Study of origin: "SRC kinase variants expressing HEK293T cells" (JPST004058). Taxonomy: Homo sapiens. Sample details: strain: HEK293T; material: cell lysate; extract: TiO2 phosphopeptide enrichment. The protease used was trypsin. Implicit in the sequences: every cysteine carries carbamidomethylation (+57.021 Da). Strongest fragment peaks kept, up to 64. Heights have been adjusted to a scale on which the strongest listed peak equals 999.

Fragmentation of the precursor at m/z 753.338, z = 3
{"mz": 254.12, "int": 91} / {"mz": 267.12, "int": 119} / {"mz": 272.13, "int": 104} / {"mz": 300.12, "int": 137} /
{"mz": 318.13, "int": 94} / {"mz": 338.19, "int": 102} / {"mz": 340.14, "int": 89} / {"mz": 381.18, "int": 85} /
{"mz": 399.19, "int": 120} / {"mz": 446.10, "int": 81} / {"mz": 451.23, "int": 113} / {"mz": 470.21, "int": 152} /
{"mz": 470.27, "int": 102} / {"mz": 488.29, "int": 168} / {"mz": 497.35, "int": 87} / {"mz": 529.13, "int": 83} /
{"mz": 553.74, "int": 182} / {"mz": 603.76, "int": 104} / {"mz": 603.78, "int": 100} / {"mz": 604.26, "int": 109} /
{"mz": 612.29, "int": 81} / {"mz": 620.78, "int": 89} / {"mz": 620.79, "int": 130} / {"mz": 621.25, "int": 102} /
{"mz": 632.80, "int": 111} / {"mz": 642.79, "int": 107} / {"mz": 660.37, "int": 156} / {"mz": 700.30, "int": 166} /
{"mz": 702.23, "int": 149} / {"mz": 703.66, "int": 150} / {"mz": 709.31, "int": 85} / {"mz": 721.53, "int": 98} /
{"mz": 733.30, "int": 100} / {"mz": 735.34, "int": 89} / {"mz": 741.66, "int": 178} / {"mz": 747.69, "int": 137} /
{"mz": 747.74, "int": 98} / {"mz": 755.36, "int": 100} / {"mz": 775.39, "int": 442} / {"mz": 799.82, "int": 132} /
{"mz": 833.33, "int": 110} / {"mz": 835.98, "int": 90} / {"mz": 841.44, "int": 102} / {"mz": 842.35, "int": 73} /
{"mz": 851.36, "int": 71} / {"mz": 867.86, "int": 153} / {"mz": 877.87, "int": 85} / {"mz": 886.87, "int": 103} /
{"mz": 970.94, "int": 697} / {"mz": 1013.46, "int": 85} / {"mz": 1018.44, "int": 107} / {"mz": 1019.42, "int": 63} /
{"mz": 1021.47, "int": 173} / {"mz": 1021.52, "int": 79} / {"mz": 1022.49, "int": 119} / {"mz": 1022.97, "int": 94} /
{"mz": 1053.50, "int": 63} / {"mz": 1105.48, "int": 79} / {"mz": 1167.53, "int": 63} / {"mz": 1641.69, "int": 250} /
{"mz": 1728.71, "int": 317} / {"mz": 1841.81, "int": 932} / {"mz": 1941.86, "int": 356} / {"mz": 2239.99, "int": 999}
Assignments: 300.12 (b3-H2O) | 318.13 (b3) | 399.19 (b4-H2O) | 470.27 (y4-H2O) | 488.29 (y4) | 603.76 (y10^2) | 612.29 (b12-NH3^2) | 620.79 (b12^2) | 660.37 (y6) | 700.30 (y12-H2O^2) | 709.31 (y12^2) | 733.30 (b13-H2O^2) | 775.39 (y7) | 799.82 (b14^2) | 970.94 (y17^2) | 1018.44 (y8) | 1021.47 (y18^2) | 1641.69 (y14) | 1728.71 (y15) | 1841.81 (y16)
Hits:
1. DTTVISHSPNTSY(+79.97)DTALEAR: 99%
Mods: phosphorylation on Y13 | Theoretical neutral mass: 2256.9900 Da | Share of listed intensity explained: 44% | Bond coverage: 11 of 19 | From protein: Angiomotin (AMOT, Q4VCS5) | Residues: 707-726 | Measured neutral mass: 2256.992 Da | Stretches of unproven order: D1-T2, H7-S8, P9-N10, T11-S12, T15-A16, L17-R20